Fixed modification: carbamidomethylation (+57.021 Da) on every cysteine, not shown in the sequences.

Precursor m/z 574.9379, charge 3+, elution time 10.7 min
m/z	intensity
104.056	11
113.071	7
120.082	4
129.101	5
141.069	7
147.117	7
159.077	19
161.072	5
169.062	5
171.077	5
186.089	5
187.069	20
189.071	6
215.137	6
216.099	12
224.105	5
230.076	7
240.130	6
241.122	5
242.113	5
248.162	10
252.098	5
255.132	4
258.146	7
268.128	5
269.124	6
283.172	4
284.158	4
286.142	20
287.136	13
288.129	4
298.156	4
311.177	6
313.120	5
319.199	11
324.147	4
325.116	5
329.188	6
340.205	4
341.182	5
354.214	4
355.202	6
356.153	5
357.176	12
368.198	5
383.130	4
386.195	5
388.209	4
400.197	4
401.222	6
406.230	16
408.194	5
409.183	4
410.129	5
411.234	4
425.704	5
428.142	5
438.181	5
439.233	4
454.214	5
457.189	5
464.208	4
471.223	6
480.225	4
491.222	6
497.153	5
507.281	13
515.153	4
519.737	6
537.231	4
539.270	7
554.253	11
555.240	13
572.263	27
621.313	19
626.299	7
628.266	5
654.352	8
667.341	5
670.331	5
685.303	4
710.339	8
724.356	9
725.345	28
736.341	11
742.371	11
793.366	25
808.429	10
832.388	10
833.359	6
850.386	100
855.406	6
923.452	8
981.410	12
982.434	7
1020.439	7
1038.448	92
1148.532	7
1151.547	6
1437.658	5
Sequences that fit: {"DAVANTLGMGGDNTSATK": "75%", "DAVANTLGMGGDNTSTAK": "20%"}
Neutral mass: 1721.792 Da
Interpreted peaks (top candidate):
y1-H2O+: 129.10
a2+: 159.08
b2-H2O+: 169.06
AN internal: 186.09
b2+: 187.07
TL internal: 215.14
NT internal: 216.10
DN internal: 230.08
y2+: 248.16
a3+: 258.15
b3-H2O+: 268.13
ANT-H2O internal: 269.12
b3+: 286.14
ANT internal: 287.14
y3+: 319.20
b4+: 357.18
y4+: 406.23
y9++: 425.70
b5+: 471.22
y10++: 491.22
y5+: 507.28
y11++: 519.74
b6-H2O+: 554.25
b6-NH3+: 555.24
b6+: 572.26
y6+: 621.31
b7-H2O+: 667.34
y15-H2O++: 710.34
b8-H2O+: 724.36
b8-NH3+: 725.35
y7+: 736.34
b8+: 742.37
y8+: 793.37
y9-H2O+: 832.39
y9-NH3+: 833.36
y9+: 850.39
b9-H2O+: 855.41
y11-H2O+: 1020.44
y11+: 1038.45
y12+: 1151.55
y15+: 1437.66

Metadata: Embryos from imbibed half-grains were extracted in 8 M urea, digested with Lys-C and trypsin, and SDB-XC desalted. Phosphopeptides were enriched by HAMMOC titania tips and analysed by LC-MS/MS on a TripleTOF 5600. Recorded for this sample: organism: Hordeum vulgare; strain: Golden Promise; material: embryo; extract: phosphopeptide enrichment (HAMMOC, titania). The proteins were cleaved with trypsin. Measurements were performed with TripleTOF 5600 as the instrument.